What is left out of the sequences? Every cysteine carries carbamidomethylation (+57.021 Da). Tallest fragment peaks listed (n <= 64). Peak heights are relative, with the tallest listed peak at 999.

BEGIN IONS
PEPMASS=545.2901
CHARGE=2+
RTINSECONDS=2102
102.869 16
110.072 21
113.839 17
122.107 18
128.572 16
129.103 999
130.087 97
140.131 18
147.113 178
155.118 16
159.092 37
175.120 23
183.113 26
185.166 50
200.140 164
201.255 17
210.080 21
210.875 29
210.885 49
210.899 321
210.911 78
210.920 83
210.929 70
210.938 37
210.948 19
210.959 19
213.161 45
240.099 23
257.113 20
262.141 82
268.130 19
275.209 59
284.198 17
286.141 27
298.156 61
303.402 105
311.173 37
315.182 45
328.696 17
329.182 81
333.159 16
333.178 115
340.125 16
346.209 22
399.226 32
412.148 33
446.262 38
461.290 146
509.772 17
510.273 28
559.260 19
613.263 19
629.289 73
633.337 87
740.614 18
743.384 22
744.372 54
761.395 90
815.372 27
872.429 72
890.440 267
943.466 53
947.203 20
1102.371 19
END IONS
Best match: AKEQGDWKK [near certain, 99%]
Mods: none | Molecular formula: C48H76N14O15 | Calculated monoisotopic mass: 1088.5615 Da | Precursor mass error: +3.8 ppm | Intensity explained: 59% | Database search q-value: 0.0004 | From protein: Cytochrome c oxidase subunit 4 (COX4, Q9VIQ8) | Position in protein: 77-85 | Organism: Drosophila melanogaster
Fragment annotation: 129.10 -> y(1)-18; 130.09 -> y(1)-17; 147.11 -> y(1); 159.09 -> Imm-W; 183.11 -> b(2)-17; 200.14 -> b(2); 275.21 -> y(2); 311.17 -> b(3)-18; 329.18 -> b(3); 461.29 -> y(3); 509.77 -> y(8)^2; 629.29 -> b(6); 633.34 -> y(5); 743.38 -> y(6)-18; 744.37 -> y(6)-17; 761.40 -> y(6); 815.37 -> b(7); 872.43 -> y(7)-18; 890.44 -> y(7); 943.47 -> b(8)

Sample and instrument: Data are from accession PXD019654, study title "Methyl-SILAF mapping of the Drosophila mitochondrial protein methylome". Sample organism: Drosophila melanogaster. Proteins were subjected to digestion with trypsin. Fragmentation: HCD.